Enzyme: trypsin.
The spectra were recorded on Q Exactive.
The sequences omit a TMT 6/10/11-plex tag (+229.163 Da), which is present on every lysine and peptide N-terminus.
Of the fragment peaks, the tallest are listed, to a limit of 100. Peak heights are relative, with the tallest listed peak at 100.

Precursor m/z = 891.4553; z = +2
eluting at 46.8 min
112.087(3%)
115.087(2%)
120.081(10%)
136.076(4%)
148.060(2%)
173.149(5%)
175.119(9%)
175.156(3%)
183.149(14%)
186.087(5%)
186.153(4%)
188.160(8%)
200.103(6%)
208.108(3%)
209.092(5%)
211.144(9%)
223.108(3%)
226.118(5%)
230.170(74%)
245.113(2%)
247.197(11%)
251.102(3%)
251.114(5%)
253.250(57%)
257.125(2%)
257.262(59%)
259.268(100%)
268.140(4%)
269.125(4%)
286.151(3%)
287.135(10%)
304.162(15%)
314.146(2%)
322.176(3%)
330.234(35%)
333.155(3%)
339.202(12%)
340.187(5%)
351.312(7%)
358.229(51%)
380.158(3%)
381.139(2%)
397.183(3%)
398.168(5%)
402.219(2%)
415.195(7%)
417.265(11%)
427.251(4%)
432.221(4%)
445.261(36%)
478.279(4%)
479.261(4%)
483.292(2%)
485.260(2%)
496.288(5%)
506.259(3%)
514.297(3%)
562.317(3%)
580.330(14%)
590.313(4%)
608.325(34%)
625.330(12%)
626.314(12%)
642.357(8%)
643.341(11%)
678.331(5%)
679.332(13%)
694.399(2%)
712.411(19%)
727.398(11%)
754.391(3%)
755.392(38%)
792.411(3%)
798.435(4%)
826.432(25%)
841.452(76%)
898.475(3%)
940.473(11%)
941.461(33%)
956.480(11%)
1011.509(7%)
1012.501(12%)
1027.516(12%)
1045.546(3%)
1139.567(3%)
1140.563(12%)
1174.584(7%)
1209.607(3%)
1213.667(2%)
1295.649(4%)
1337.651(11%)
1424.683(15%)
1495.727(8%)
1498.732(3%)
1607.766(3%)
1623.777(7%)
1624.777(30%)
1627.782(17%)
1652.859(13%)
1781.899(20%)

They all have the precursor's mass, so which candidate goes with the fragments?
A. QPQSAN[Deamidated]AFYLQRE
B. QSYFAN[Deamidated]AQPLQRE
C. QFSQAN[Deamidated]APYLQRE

Choose B, QSYFAN[Deamidated]AQPLQRE.

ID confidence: 95%
Fragment assignments: 148.060: y1 | 304.162: y2 | 432.221: y3 | 642.357: y5 | 841.452: y7 | 956.480: y8 | 1027.516: y9 | 1174.584: y10 | 1337.651: y11 | 1424.683: y12 | 358.229: b1 | 445.261: b2 | 608.325: b3 | 755.392: b4 | 826.432: b5 | 941.461: b6 | 1012.501: b7 | 1140.563: b8 | 286.151: y2-H2O | 287.135: y2-NH3 | 415.195: y3-NH3 | 625.330: y5-NH3 | 427.251: b2-H2O | 590.313: b3-H2O | 330.234: a1 | 417.265: a2 | 580.330: a3 | 727.398: a4 | 798.435: a5 | 1781.899: precursor | 183.149: internal PL-CO | 200.103: internal AQ | 211.144: internal PL | 223.108: internal SY-CO | 226.118: internal QP | 251.102: internal SY | 339.202: internal QPL | 380.158: internal SYF-H2O | 398.168: internal SYF | 112.087: imm. R-NH3 | 120.081: imm. F | 136.076: imm. Y | 230.170: whole tag